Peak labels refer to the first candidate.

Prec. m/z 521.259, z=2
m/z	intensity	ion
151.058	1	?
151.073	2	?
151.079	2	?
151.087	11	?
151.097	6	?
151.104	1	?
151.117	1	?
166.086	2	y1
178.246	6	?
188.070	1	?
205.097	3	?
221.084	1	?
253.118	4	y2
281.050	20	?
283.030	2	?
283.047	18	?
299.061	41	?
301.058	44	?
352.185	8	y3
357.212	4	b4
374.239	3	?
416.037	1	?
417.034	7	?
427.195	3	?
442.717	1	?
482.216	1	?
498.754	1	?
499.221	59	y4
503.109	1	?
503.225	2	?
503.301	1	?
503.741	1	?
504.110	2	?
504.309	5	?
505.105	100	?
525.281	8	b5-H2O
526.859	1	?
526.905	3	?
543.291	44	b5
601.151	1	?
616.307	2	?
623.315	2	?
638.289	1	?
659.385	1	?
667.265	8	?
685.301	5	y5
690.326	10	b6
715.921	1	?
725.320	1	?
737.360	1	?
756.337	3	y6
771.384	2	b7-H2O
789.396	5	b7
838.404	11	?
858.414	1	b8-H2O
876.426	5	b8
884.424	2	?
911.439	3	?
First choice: ATIAWM[+15.9949]VSF (prob. 0.99)
Calculated mass: 1040.5001 Da
Intensity explained: 33%
Bond coverage: 6 of 8
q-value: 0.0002
Taxon: Homo sapiens

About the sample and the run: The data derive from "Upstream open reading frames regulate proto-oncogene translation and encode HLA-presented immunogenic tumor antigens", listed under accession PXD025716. Sampled organism(s): Homo sapiens. Sample details: material: CD34-enriched hematopoietic progenitor cells from mobilized blood; clinical group: benign (no hematological malignancy); extract: HLA class I peptides (W6/32 immunoaffinity); method: nano-LC-MS/MS, Orbitrap Fusion Lumos, CID, positive. Was there a digestion step? No, the peptides were measured without protease treatment. Fragmentation used: CID.